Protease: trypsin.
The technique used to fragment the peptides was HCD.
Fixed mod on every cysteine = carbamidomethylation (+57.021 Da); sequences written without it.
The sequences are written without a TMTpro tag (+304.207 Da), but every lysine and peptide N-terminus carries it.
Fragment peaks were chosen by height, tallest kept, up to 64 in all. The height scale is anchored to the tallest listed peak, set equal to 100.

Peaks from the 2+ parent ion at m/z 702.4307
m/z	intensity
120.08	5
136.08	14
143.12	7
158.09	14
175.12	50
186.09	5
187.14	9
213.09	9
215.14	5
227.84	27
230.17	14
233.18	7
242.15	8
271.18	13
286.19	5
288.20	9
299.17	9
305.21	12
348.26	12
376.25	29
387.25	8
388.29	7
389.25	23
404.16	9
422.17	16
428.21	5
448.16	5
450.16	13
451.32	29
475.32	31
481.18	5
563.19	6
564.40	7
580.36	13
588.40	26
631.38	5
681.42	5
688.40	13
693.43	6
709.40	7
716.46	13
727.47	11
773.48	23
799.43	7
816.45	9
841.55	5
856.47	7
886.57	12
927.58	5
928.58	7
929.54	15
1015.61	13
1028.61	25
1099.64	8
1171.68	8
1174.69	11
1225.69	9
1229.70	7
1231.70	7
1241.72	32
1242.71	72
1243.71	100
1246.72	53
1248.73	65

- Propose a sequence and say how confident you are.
  AVIQGLETLR
Estimated confidence: 0.99
Runners-up: none found

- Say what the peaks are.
  175.12 is y1; 475.32 is b2; 376.25 is b1; 588.40 is b3; 1028.61 is y9; 773.48 is b5; 389.25 is y3; 929.54 is y8; 158.09 is y1-NH3; 716.46 is b4; 688.40 is y6; 1015.61 is b7; 271.18 is y2-NH3; 305.21 is cleaved tag; 348.26 is a1; 886.57 is b6; 288.20 is y2; 816.45 is y7; 299.17 is internal-IQG; 799.43 is y7-NH3; 693.43 is precursor-H2O(2+); 428.21 is internal-QGLE; 631.38 is y5

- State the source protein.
  Kinesin light chain 2 (KLC2, Q9H0B6), residues 23 to 32.